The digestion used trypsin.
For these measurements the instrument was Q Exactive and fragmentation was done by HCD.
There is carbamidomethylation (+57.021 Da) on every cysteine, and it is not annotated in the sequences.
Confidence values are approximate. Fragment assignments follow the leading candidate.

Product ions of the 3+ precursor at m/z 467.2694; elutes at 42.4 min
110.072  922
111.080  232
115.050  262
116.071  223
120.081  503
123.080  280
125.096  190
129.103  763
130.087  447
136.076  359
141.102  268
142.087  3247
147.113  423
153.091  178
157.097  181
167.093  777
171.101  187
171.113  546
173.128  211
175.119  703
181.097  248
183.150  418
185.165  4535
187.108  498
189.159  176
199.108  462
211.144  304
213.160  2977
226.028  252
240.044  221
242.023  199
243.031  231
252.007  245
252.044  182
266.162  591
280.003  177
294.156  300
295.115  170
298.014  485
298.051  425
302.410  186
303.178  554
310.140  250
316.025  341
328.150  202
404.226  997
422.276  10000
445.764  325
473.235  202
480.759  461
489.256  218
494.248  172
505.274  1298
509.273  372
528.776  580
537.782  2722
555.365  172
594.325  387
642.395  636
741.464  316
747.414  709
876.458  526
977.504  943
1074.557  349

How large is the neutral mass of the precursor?
Result 1398.786 Da; calc: (m/z − 1.00728) × 3.

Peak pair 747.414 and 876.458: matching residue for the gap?
Gap: 129.044 | Match: glutamate (E) | Residue mass: 129.043

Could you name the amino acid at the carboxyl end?
R (arginine).

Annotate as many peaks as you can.
175.119 (y1); 185.165 (a2); 213.160 (b2); 303.178 (y3); 310.140 (internal PTE-H2O); 328.150 (internal PTE); 404.226 (y4); 473.235 (internal TEK[GG]); 489.256 (y8++); 505.274 (y5); 528.776 (y9-H2O++); 537.782 (y9++); 594.325 (y10++); 747.414 (y6); 876.458 (y7); 977.504 (y8); 1074.557 (y9)

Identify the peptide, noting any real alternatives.
IVLPTEK[GG]TTGAR
Probability: 0.99